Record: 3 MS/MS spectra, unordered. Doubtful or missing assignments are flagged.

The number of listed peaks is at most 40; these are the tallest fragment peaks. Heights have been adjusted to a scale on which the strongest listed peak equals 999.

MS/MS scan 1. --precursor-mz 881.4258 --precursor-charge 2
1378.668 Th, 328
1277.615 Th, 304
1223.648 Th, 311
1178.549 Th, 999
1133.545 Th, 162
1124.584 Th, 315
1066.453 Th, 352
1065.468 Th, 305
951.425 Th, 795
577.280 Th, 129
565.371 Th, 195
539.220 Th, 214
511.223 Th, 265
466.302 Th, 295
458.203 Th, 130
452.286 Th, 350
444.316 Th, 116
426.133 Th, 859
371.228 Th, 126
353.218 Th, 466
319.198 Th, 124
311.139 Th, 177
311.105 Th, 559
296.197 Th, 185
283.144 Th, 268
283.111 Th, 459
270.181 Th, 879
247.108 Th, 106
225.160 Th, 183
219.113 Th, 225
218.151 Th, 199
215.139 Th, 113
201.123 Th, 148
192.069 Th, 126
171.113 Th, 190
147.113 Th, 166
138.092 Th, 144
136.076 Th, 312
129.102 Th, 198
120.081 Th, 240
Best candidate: M(ox)YDIVTEGTYEIIAK
Match probability: 45%
Alternatives: M(ox)YDIVTEGTYELIAK - 45%
Ion assignments (best match):
129.102,y1-H2O
136.076,Y immonium
147.113,y1
201.123,y2-NH3
218.151,y2
247.108,b2-CH4SO
283.111,a2
311.105,b2
426.133,b3
444.316,y4
511.223,a4
539.220,b4
1124.584,y10
1223.648,y11

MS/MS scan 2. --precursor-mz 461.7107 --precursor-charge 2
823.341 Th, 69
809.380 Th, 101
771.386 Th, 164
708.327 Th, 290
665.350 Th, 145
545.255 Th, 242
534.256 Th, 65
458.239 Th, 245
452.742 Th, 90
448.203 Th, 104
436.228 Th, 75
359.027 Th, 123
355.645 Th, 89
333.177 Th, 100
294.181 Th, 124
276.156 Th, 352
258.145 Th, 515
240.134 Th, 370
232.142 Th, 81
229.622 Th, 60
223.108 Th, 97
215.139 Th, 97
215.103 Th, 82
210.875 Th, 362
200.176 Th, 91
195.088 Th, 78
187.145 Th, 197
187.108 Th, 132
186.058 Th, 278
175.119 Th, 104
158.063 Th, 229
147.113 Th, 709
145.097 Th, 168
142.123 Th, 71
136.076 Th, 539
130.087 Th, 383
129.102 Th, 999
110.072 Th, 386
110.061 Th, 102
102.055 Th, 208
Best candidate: VDYPN(deam)GEK
Match probability: 99%
Intensity explained: 54%
Ion assignments:
102.055,E immonium
129.102,y1-H2O
130.087,y1-NH3
136.076,Y immonium
147.113,y1
187.108,a2
215.103,b2
258.145,y2-H2O
276.156,y2
333.177,y3
448.203,y4
545.255,y5
708.327,y6
823.341,y7

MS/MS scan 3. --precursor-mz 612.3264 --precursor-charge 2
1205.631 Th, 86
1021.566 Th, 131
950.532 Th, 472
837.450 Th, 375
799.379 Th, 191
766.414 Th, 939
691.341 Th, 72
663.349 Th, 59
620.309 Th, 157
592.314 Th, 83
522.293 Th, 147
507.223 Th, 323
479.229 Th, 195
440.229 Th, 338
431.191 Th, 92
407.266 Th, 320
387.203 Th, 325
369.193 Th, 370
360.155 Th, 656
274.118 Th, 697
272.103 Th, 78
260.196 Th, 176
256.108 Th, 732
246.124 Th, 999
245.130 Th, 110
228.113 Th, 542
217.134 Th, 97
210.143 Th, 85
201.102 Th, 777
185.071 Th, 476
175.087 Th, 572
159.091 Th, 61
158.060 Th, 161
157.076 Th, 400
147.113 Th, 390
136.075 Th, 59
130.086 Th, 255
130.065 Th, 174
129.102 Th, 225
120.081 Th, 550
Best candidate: W(ox)ALAPFDFLK
Match probability: 90%
Intensity explained: 75%
Ion assignments:
120.081,F immonium
129.102,y1-H2O
130.086,y1-NH3
147.113,y1
159.091,W immonium
175.087,a1
217.134,int PF-CO
245.130,int PF
246.124,a2
256.108,b2-H2O
260.196,y2
274.118,b2
360.155,int PFD
369.193,b3-H2O
387.203,b3
407.266,y3
431.191,int APFD
440.229,b4-H2O
507.223,int PFDF
522.293,y4
620.309,int PFDFL
766.414,y6
799.379,b7-H2O
837.450,y7
950.532,y8
1021.566,y9

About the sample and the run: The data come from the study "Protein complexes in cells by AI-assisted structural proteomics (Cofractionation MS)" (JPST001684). The sample was sourced from Bacillus subtilis subsp. subtilis str. 168. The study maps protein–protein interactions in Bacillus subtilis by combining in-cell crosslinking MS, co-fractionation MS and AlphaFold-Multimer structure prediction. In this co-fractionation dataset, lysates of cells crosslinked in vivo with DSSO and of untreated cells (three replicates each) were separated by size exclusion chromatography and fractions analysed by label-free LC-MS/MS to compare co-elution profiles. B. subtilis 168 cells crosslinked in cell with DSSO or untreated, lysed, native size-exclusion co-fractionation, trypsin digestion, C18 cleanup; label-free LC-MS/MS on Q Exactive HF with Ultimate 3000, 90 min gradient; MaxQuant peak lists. The digestion used trypsin.